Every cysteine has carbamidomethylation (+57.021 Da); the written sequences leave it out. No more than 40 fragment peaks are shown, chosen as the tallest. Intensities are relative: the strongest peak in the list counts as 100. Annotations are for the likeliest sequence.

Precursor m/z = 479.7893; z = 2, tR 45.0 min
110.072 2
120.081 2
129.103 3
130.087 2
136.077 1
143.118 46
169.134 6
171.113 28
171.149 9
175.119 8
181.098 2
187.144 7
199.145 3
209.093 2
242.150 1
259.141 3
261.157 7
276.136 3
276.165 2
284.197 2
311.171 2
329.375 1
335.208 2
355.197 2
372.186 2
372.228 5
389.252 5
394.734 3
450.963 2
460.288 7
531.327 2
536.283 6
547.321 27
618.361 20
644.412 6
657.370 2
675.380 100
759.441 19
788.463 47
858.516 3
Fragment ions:
143.118 a2
171.113 b2
175.119 y1
242.150 internal LGA
259.141 y2-NH3
276.165 y2
284.197 b3
372.228 y3-NH3
389.252 y3
394.734 y8 2+
460.288 y4
547.321 y5
618.361 y6
657.370 y7-H2O
675.380 y7
788.463 y8
Sequence: GILGASALTR
Probability: 99%
Mods: none; Monoisotopic mass: 957.5607 Da; Explained intensity: 76%; Source protein: NADH dehydrogenase [ubiquinone] iron-sulfur protein 3, mitochondrial (NDUFS3, O75489); Residues: 13-22; Organism: Homo sapiens; Precursor neutral mass: 957.564 Da; Order not shown by the fragments: G1-I2

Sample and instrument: Material from Homo sapiens was analysed. Enzyme used for proteolysis: trypsin. Fragmentation = HCD.